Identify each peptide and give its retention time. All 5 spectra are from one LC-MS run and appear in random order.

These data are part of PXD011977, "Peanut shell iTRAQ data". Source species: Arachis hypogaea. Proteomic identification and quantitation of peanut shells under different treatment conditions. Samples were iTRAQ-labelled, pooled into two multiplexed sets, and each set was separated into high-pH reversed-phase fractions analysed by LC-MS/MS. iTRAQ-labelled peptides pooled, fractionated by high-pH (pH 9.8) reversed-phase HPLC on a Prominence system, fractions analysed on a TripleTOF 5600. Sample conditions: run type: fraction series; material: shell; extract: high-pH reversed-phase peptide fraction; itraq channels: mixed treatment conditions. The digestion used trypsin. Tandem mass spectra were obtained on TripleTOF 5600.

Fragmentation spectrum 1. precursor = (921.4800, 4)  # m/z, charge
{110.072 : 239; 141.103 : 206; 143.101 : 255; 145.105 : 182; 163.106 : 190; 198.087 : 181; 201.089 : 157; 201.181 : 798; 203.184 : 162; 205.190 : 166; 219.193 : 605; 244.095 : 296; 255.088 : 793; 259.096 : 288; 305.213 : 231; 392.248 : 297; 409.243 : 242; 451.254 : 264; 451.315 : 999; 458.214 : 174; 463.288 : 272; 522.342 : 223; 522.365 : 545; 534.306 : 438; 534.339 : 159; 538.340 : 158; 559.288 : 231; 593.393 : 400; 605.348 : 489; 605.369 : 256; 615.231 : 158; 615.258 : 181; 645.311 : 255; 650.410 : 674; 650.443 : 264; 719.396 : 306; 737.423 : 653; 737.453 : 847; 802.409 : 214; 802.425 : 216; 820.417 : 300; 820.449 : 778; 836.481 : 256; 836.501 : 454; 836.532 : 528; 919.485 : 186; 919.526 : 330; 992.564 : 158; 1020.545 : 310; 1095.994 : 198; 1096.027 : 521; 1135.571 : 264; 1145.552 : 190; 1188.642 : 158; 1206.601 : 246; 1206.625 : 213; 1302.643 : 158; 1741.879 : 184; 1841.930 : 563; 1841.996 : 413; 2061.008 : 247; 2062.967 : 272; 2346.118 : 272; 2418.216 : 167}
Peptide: (+304.21)-SAAANTVTDAAEAVGHAGYEVGADASGVVSGAAK(+304.21)
Confidence in the match: 99%
Ion assignments:
451.315,y1
522.365,y2
593.393,y3
650.410,y4
737.453,y5
836.501,y6
392.248,b1
463.288,b2
605.348,b4
719.396,b5
820.449,b6
919.526,b7
1020.545,b8
1135.571,b9
1206.625,b10
1841.930,b17
1096.027,b20++
1145.552,b21++
2418.216,b23
1302.643,b25++
802.425,b6-H2O
992.564,a8
244.095,int GAD
110.072,immonium H
305.213,tag ion
Elution time: 47.7 minutes

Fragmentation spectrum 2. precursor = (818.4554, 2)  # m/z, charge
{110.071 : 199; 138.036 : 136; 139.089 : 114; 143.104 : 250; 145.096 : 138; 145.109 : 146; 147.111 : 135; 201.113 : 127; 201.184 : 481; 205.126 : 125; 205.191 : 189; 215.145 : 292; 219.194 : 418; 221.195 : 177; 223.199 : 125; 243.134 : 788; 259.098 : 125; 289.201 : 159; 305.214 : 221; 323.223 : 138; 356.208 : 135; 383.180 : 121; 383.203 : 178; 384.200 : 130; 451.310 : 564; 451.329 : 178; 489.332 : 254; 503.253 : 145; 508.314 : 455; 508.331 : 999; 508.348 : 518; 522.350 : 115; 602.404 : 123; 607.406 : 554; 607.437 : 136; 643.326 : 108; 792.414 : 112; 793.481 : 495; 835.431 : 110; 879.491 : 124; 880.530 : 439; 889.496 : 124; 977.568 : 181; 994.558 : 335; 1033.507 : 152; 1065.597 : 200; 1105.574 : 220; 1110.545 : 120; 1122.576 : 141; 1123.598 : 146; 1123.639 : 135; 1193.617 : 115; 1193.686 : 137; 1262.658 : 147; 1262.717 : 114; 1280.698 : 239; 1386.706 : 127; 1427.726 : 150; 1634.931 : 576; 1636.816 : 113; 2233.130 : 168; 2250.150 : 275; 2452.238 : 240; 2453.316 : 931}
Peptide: IEISAQNSWVGK(+304.21)
Confidence in the match: 99%
Ion assignments:
451.310,y1
508.348,y2
607.406,y3
793.481,y4
880.530,y5
994.558,y6
1280.698,y9
243.134,b2
1105.574,y7-NH3
1262.658,y9-H2O
1110.545,b10-H2O
305.214,tag ion
Elution time: 17.6 minutes

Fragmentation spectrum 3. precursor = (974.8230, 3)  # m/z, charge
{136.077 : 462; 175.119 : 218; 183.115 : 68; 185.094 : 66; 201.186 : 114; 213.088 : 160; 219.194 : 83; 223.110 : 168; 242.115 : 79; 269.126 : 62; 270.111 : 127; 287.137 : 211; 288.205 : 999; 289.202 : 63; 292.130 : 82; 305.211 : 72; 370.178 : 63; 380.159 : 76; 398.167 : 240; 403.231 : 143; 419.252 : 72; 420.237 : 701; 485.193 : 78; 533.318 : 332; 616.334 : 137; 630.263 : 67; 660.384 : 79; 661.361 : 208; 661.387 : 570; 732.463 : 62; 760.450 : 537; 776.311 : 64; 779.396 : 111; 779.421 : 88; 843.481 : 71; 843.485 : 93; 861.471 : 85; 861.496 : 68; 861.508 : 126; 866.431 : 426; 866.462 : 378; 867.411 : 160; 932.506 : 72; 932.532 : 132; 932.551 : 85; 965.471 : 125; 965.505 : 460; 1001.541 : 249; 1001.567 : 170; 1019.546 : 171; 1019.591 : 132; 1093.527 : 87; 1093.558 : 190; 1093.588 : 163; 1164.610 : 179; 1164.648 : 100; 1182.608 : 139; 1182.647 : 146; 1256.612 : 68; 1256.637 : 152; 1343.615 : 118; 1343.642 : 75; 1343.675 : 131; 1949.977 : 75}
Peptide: (+304.21)-N(+0.98)LQVTASYPDGQSYQVSYNVDLR
Confidence in the match: 99%
Ion assignments:
175.119,y1
288.205,y2
403.231,y3
616.334,y5
779.396,y6
866.431,y7
965.505,y8
1093.558,y9
1256.637,y10
1343.675,y11
420.237,b1
533.318,b2
661.387,b3
760.450,b4
861.496,b5
932.532,b6
1182.647,b8
843.485,b5-H2O
1001.567,b7-H2O
1164.610,b8-H2O
185.094,int PD-CO
213.088,int PD
292.130,int YQ
398.167,int PDGQ
136.077,immonium Y
305.211,tag ion
Elution time: 38.8 minutes

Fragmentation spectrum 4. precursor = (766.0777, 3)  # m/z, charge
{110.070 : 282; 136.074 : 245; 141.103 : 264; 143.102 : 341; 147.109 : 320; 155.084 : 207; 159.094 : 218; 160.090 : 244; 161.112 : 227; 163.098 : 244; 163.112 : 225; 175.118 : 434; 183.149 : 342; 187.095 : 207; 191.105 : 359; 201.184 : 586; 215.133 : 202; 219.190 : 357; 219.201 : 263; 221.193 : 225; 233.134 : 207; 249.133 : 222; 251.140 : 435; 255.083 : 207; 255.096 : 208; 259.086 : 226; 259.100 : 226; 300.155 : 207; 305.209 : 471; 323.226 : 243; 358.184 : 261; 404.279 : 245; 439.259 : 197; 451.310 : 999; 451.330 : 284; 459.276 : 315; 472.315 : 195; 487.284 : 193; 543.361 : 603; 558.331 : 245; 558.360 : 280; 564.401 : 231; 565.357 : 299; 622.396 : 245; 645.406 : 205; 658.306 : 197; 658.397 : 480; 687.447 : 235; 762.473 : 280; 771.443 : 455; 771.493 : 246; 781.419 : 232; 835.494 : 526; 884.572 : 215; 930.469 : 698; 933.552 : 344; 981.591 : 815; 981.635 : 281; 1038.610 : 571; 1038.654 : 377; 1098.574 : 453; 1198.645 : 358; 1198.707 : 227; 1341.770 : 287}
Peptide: (+304.21)-PGVQEDPAC(+57.02)GPLLDAIAIR
Confidence in the match: 99%
Ion assignments:
175.118,y1
472.315,y4
543.361,y5
658.397,y6
884.572,y8
981.591,y9
1038.610,y10
1198.645,y11
558.360,b3
930.469,b6
1098.574,b8
300.155,int LDA
305.209,tag ion
Elution time: 39.5 minutes

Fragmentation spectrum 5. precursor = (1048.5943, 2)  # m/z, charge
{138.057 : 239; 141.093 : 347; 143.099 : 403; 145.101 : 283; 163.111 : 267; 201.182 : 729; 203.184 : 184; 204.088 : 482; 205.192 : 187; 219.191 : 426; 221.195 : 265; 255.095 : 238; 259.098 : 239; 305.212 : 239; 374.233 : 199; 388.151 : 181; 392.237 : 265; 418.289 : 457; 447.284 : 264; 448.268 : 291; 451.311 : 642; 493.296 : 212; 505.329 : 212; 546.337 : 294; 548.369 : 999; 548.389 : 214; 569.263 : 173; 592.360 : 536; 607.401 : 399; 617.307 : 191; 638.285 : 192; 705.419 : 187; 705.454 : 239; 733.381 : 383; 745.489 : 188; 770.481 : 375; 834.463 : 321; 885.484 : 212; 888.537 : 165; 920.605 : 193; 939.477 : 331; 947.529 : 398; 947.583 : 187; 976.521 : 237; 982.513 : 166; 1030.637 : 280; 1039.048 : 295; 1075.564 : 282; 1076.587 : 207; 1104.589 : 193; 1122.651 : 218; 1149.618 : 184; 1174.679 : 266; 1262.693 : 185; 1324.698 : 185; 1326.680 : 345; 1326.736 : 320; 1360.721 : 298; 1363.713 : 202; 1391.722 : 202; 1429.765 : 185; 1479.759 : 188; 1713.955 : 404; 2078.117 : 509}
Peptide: (+304.21)-STVLELTYN(+0.98)YGVK(+304.21)
Confidence in the match: 98%
Ion assignments:
451.311,y1
607.401,y3
770.481,y4
885.484,y5
1149.618,y7
1262.693,y8
1391.722,y9
493.296,b2
592.360,b3
705.454,b4
947.583,b6
305.212,tag ion
Elution time: 29.4 minutes